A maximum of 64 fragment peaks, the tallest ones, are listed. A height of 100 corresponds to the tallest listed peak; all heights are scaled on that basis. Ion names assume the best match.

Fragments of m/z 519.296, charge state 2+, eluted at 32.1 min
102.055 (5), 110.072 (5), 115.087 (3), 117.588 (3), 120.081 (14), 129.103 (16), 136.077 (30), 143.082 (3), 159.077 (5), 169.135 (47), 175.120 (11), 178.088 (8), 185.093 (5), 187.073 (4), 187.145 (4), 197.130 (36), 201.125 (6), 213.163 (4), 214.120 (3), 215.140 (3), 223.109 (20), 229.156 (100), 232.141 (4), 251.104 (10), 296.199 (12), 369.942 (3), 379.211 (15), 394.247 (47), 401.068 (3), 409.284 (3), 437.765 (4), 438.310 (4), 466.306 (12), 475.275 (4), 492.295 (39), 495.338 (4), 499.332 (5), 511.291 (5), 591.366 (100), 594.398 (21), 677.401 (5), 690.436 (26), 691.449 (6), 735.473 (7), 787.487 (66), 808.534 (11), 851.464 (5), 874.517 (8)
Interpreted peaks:
y1: 175.120
y2: 232.141
y3: 379.211
y4: 492.295
y5: 591.366
y6: 690.436
y7: 787.487
y7^2: 394.247
y8: 874.517
y8^2: 437.765
b2: 251.104
y4-17: 475.275
a2: 223.109
int PV-28: 169.135
int SP: 185.093
int PV: 197.130
int VL: 213.163
int PVV: 296.199
int PVVL: 409.284
imm(F): 120.081
imm(Y): 136.077
Putative IDs:
1. YSPVVLFGR [99%]
Mods: none
Molecular formula: C50H76N12O12
Theoretical neutral mass: 1036.5706 Da
Share of listed intensity explained: 66%
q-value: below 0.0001
Measured neutral mass: 1036.577 Da
Residues whose order the peaks leave open: none

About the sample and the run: Sample details: material: cells; genotype: wild type; treatment: electron donor: methanol; dose: 20 mM; medium: sulfate basal medium with cobalt and vitamin B12; time: mid-exponential phase. Peptides were generated by digestion with trypsin. Acquisition details: instrument Orbitrap Exploris 480, fragmentation HCD.